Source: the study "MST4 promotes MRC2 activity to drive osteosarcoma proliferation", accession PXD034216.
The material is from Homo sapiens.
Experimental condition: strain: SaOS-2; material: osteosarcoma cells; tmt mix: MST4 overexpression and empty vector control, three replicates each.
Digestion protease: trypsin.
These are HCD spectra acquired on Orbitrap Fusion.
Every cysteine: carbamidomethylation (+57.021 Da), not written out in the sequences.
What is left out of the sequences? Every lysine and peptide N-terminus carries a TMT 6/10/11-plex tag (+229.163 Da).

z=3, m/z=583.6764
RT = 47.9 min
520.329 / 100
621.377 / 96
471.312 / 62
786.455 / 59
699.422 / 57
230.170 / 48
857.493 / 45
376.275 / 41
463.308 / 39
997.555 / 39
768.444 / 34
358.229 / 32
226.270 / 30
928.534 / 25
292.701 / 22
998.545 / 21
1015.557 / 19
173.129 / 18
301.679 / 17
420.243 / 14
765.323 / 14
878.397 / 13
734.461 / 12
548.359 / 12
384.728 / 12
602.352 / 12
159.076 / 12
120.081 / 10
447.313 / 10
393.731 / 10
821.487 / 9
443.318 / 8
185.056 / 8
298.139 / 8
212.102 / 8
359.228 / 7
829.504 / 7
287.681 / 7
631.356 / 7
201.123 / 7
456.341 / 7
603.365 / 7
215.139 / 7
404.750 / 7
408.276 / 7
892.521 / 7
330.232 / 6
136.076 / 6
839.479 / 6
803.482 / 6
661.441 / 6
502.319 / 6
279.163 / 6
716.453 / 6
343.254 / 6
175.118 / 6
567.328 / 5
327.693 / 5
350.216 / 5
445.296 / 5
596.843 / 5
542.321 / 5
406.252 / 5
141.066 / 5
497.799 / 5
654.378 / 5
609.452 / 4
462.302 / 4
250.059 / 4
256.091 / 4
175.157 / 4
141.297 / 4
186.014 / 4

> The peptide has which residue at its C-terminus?
The residue is lysine (K).

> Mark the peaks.
520.329 y3
621.377 y4
471.312 b2
786.455 b5
699.422 b4
230.170 intact tag
857.493 b6
376.275 y1
463.308 y2
997.555 b8-H2O
768.444 b5-H2O
358.229 b1
928.534 b7
998.545 b8-NH3
1015.557 b8
173.129 internal-SL-CO
734.461 y5
159.076 internal-SA
821.487 y6
443.318 a2
201.123 internal-SL
603.365 y4-H2O
215.139 internal-LT
892.521 y7
330.232 a1
839.479 b6-H2O
803.482 y6-H2O
502.319 y3-H2O
716.453 y5-H2O
445.296 y2-H2O
141.066 internal-SA-H2O

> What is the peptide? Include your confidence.
QILDSAASLTGSK
ID confidence: almost certain, 99%